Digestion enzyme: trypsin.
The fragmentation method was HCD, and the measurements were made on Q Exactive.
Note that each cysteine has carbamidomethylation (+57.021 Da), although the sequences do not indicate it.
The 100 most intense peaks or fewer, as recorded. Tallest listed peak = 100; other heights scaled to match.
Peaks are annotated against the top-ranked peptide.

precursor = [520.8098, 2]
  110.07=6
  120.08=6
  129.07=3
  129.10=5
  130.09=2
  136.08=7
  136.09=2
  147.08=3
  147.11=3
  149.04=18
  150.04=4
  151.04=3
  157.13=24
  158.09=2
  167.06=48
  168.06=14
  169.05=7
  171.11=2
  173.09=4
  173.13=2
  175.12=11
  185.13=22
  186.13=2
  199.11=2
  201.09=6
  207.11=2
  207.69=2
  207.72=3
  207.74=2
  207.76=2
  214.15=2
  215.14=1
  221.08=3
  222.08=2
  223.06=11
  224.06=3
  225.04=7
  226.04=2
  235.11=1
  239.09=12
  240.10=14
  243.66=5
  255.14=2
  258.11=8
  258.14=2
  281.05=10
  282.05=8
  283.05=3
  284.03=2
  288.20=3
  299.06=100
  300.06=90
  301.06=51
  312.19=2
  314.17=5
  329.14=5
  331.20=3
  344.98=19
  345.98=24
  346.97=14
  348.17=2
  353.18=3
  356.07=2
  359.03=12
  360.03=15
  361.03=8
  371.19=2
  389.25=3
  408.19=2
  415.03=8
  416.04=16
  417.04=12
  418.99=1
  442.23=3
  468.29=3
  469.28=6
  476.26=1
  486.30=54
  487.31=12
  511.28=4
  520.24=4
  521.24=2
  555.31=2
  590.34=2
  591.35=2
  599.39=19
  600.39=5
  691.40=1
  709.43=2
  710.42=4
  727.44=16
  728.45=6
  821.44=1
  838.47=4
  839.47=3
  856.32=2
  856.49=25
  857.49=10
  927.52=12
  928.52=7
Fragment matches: 175.12: y1, 288.20: y2, 389.25: y3, 486.30: y4, 243.66: y4^2+, 599.39: y5, 727.44: y6, 856.49: y7, 927.52: y8, 185.13: b2, 314.17: b3, 442.23: b4, 555.31: b5, 158.09: y1-NH3, 468.29: y4-H2O, 469.28: y4-NH3, 709.43: y6-H2O, 710.42: y6-NH3, 838.47: y7-H2O, 157.13: a2, 312.19: LPT internal, 329.14: AEQ internal, 353.18: EQL-H2O internal, 371.19: EQL internal, 186.13: b2 iso1, 487.31: y4 iso1, 600.39: y5 iso1, 728.45: y6 iso1, 839.47: y7-H2O iso1, 857.49: y7 iso1, 928.52: y8 iso1
First choice: LAEQLPTLR (confidence 99%)
Calculated mass: 1039.6026 Da; Share of listed intensity explained: 30%; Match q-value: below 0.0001; Neutral mass: 1039.605 Da; Order taken from the database: none